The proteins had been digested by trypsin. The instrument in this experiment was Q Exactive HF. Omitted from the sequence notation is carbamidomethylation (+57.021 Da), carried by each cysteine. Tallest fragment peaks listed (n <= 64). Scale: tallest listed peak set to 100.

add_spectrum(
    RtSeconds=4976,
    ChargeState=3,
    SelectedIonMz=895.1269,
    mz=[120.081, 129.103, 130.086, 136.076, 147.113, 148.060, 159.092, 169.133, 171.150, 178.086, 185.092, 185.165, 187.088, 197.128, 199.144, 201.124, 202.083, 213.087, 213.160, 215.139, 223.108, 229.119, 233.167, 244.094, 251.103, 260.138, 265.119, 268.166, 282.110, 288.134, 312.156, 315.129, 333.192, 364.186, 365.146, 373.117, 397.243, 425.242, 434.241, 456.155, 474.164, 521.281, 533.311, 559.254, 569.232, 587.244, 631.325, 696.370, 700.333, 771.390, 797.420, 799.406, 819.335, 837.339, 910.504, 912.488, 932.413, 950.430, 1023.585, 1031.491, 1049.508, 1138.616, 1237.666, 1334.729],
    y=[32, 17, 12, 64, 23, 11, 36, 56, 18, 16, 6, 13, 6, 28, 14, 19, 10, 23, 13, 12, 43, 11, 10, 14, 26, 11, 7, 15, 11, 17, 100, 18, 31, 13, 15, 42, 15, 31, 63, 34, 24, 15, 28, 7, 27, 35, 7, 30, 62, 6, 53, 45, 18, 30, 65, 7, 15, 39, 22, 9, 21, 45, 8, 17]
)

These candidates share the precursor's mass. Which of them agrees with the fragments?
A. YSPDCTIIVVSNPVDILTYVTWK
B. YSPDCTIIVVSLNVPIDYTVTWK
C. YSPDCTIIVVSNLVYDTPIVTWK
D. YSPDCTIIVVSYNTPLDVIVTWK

Answer: A, YSPDCTIIVVSNPVDILTYVTWK. Matching the b and y ions to the spectrum gives 15 for A, 9 for B, 9 for C and 8 for D.

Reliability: almost certain
Ions assigned: {"129.103": "y1-H2O", "130.086": "y1-NH3", "136.076": "imm Y", "147.113": "y1", "159.092": "imm W", "169.133": "int. PV-CO", "171.150": "int. VV-CO", "185.092": "int. SP", "185.165": "int. IV-CO", "197.128": "int. PV", "199.144": "int. VV", "201.124": "int. VT", "202.083": "int. SN", "213.087": "int. PD", "213.160": "int. IV", "215.139": "int. TI", "223.108": "a2", "229.119": "int. DI", "251.103": "b2", "260.138": "int. TW-CO", "265.119": "int. TY", "288.134": "int. TW", "312.156": "int. PVD", "333.192": "y2", "364.186": "int. TYV", "373.117": "int. PDC", "425.242": "int. PVDI", "434.241": "y3", "474.164": "int. PDCT", "533.311": "y4", "696.370": "y5", "700.333": "int. PDCTII", "797.420": "y6", "819.335": "b7-H2O", "837.339": "b7", "910.504": "y7", "932.413": "b8-H2O", "950.430": "b8", "1023.585": "y8", "1031.491": "b9-H2O", "1049.508": "b9", "1138.616": "y9", "1237.666": "y10", "1334.729": "y11"}